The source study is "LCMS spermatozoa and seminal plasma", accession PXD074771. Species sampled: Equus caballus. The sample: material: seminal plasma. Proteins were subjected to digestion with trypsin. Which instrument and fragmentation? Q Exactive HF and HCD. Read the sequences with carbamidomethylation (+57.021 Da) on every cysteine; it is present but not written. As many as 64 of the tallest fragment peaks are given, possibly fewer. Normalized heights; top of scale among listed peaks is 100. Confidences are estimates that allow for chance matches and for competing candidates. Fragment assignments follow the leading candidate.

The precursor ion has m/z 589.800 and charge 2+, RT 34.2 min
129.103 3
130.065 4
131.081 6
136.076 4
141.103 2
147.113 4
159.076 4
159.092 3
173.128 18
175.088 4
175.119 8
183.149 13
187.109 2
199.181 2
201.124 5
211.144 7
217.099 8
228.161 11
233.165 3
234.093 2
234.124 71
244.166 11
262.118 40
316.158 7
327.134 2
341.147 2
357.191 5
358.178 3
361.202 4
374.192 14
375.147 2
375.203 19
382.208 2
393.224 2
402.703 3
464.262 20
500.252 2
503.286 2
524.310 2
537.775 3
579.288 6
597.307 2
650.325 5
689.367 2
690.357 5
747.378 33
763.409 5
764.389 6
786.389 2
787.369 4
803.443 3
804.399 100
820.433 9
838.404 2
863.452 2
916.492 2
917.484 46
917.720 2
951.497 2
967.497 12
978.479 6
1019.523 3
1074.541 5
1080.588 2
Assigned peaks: y1 175.12, a2 234.12, b2 262.12, GPAD internal 341.15, b3-H2O 357.19, b3-NH3 358.18, y7^2 374.19, b3 375.20, y3 393.22, y8^2 402.70, y4 464.26, y5 579.29, y6 650.33, y7 747.38, y8-NH3 787.37, y8 804.40, y9 917.48
Best candidate: NFIGPADAAFR
Reliability: almost certain
Modifications: none; Monoisotopic mass: 1177.5880 Da; Protein: Hemopexin (HPX, F6X1I8); Protein positions: 94-104; Taxon: Equus caballus; Neutral mass: 1177.585 Da; Residues whose order the peaks leave open: N1-F2, A9-F10